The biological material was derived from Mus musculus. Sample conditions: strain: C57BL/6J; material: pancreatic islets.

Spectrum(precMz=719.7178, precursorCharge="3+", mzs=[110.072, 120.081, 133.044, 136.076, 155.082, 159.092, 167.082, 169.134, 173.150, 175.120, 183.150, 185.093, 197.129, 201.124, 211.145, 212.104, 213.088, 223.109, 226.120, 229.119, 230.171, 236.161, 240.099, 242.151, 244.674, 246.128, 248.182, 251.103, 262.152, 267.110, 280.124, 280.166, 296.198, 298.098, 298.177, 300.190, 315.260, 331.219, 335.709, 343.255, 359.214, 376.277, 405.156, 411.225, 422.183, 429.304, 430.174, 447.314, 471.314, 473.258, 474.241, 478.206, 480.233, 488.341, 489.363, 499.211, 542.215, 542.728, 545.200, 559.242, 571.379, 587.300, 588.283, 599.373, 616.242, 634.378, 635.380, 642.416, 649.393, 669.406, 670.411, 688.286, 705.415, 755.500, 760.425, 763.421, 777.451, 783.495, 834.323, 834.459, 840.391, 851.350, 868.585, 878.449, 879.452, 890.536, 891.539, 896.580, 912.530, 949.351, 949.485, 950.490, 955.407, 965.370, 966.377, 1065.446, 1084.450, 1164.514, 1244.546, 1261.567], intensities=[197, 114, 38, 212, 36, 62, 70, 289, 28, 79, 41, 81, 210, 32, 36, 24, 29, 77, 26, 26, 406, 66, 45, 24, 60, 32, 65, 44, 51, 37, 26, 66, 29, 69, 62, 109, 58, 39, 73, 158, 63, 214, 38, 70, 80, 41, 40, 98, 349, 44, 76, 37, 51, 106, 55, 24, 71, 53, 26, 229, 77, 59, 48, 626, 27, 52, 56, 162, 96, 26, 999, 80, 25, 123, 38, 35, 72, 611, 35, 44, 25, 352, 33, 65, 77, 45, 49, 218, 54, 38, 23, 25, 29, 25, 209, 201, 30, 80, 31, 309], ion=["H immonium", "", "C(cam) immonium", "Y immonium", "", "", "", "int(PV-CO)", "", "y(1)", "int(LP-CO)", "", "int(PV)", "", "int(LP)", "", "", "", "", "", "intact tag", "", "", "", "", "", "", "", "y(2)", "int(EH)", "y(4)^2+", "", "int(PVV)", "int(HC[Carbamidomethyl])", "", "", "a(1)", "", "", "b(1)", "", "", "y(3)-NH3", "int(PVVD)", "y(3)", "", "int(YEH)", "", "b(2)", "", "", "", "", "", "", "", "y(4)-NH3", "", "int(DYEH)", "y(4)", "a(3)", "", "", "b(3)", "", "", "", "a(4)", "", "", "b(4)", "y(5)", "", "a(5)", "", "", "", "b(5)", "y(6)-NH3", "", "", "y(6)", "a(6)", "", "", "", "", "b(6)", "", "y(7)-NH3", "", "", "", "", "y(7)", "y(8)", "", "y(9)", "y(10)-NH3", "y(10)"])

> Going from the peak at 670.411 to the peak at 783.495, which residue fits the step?
A difference of 113.084 is observed; it matches leucine or isoleucine (L/I), residue mass 113.084.

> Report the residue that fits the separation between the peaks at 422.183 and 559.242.
With a residue mass of 137.059, histidine (H) matches the gap of 137.059.

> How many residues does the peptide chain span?
Length: 16 residues.

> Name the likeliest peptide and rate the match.
[TMT6plex]-LQQALLPVVDYEHC[Carbamidomethyl]SR (99%)

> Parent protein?
Chymotrypsin-like elastase family member 3B (Cela3b, Q9CQ52), residues 174 to 189.

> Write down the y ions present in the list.
y1, y2, y3, y4, y5, y6, y7, y8, y9 and y10.